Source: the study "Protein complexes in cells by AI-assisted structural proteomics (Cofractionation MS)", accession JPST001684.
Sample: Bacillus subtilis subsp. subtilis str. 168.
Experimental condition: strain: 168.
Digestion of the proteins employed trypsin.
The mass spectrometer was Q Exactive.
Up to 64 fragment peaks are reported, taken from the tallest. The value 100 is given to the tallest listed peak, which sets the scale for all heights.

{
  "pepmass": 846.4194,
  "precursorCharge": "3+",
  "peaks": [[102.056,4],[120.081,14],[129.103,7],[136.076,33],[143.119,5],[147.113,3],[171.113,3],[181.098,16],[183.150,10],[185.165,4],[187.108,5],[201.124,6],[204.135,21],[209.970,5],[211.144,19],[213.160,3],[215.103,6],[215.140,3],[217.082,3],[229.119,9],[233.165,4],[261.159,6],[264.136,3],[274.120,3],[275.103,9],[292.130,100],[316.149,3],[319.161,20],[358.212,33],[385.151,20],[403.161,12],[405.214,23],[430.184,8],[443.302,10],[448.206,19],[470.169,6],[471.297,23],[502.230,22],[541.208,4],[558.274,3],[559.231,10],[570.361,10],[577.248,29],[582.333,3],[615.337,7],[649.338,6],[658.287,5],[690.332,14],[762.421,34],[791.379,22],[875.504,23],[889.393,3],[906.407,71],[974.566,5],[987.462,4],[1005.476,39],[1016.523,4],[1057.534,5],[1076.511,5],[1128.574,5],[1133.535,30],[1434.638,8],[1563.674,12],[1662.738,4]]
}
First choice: YQIPLFIVEN(-nh3)GFGAVDTLEEDGK
Est. probability: 70%
Observed mass: 2536.236 Da
What each peak is: y1 147.113, y2 204.135, y3 319.161, y4 448.206, y5 577.248, y6 690.332, y7 791.379, y8 906.407, y9 1005.476, y10 1076.511, y11 1133.535, y14 1434.638, y15 1563.674, y16 1662.738, b2 292.130, b3 405.214, b6 762.421, b7 875.504, b8 974.566, y1-H2O 129.103, y2-NH3 187.108, y9-H2O 987.462, b2-H2O 274.120, b2-NH3 275.103, a2 264.136, internal-AV-CO 143.119, internal-AV 171.113, internal-IP-CO 183.150, internal-IV-CO 185.165, internal-VE-CO 201.124, internal-IP 211.144, internal-IV 213.160, internal-VD 215.103, internal-TL 215.140, internal-DT 217.082, internal-VE 229.119, internal-LF-CO 233.165, internal-LF 261.159, internal-VDT 316.149, internal-PLF 358.212, internal-IPLF 471.297, immonium E 102.056, immonium F 120.081, immonium Y 136.076